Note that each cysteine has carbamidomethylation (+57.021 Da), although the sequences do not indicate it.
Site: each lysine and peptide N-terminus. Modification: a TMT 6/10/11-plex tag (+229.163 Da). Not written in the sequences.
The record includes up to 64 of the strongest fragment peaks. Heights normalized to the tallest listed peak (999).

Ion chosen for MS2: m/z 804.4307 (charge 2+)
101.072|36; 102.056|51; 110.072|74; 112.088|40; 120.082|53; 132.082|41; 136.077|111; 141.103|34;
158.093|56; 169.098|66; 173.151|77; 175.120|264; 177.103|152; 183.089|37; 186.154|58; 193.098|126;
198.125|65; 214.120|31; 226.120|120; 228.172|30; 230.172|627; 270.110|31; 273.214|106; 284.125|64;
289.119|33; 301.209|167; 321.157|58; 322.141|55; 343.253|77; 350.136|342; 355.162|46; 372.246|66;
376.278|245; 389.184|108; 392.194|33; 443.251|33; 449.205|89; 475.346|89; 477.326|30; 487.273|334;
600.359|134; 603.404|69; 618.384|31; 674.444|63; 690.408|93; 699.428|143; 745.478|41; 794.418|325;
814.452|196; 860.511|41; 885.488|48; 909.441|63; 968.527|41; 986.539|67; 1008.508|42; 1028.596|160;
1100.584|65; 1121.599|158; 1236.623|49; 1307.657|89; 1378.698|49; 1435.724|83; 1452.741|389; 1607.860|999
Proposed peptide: AADLVDATNVAYR
Match confidence: 0.99
Modified residues: only the fixed ones
Calculated mass: 1606.8518 Da
Source protein: Pilus assembly protein PilY (pilY1, Q0KEK2)
Protein's organism: Cupriavidus necator
Fragment ions: {"175.120": "y1", "794.418": "y7", "909.441": "y8", "1008.508": "y9", "1121.599": "y10", "1236.623": "y11", "1307.657": "y12", "301.209": "b1", "372.246": "b2", "487.273": "b3", "600.359": "b4", "699.428": "b5", "814.452": "b6", "885.488": "b7", "986.539": "b8", "1100.584": "b9", "158.093": "y1-NH3", "321.157": "y2-NH3", "392.194": "y3-NH3", "968.527": "b8-H2O", "273.214": "a1", "1607.860": "parent", "112.088": "imm. R-NH3", "136.077": "imm. Y", "230.172": "whole tag"}

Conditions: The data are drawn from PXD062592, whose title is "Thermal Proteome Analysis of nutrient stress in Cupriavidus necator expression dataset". The sample analysed here came from Cupriavidus necator H16. The sample: strain: H16; material: cells. enzyme=trypsin. Mass spectrometer: Q Exactive. Where isotope peaks gave a fragment's charge, it was converted to its singly charged m/z.